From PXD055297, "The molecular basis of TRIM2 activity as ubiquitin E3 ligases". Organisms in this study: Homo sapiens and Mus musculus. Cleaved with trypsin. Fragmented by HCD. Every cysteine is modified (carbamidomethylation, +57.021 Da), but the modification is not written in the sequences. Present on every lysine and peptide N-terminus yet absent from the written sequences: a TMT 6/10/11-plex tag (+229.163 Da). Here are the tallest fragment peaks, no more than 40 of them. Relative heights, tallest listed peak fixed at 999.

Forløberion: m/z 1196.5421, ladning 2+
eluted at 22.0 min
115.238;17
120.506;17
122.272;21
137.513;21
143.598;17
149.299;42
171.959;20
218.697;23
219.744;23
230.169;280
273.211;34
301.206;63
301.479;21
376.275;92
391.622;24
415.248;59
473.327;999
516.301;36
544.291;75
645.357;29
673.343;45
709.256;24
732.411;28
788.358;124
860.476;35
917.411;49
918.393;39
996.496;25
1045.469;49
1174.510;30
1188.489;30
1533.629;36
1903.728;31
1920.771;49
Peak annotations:
ion	m/z
y1 +K	376.28
y2 +P	473.33
y5 +SGD	732.41
y7 +GA	860.48
b1 +A	301.21
b2 +N	415.25
b3 +E	544.29
b4 +E	673.34
b5 +D	788.36
b6 +E	917.41
b7 +Q	1045.47
b8 +E	1174.51
a1	273.21
a3	516.30
intact tag	230.17
Likeliest peptide: ANEEDEQEEGGDGASGDPK - 0.99
Formula: C90[13C]8H152N24[15N]2O43
Monoisotopic mass: 2391.0716 Da
Precursor mass error: -0.8 ppm
Explained intensity: 80%
Backbone bonds with an ion: 12 of 18
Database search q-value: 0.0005
From protein: 28 kDa heat- and acid-stable phosphoprotein (Pdap1, Q3UHX2)
Protein's organism: Mus musculus
Neutral mass: 2391.070 Da